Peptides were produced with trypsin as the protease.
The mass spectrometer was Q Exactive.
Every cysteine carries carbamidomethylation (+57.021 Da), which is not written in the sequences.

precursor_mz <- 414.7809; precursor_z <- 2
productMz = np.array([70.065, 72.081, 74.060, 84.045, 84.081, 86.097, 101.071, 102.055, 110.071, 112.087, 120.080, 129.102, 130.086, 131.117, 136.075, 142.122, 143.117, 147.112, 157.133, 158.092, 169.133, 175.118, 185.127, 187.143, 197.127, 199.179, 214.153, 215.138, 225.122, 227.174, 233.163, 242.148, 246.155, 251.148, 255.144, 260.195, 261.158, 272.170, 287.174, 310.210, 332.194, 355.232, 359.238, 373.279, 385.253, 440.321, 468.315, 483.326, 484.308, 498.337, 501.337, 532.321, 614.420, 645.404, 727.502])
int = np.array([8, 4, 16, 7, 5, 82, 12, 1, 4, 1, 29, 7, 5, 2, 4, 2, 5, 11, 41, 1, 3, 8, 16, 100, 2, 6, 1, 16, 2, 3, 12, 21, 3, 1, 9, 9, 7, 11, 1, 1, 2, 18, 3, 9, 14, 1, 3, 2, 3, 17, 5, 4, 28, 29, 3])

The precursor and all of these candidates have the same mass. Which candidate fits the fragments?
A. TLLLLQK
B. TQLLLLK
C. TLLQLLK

C, namely TLLQLLK.

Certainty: high, 99%
What each peak is:
m/z 74.060: a1+
m/z 84.045: imm Q-NH3
m/z 84.081: imm K-NH3
m/z 86.097: imm L/I
m/z 101.071: imm Q
m/z 129.102: y1-H2O+
m/z 130.086: y1-NH3+
m/z 147.112: y1+
m/z 187.143: a2+
m/z 197.127: b2-H2O+
m/z 199.179: internal-LL-CO
m/z 214.153: internal-LQ-CO
m/z 215.138: b2+
m/z 227.174: internal-LL
m/z 242.148: internal-LQ
m/z 260.195: y2+
m/z 310.210: b3-H2O+
m/z 355.232: internal-LLQ
m/z 373.279: y3+
m/z 468.315: internal-LLQL
m/z 483.326: y4-H2O+
m/z 484.308: y4-NH3+
m/z 501.337: y4+
m/z 614.420: y5+
m/z 727.502: y6+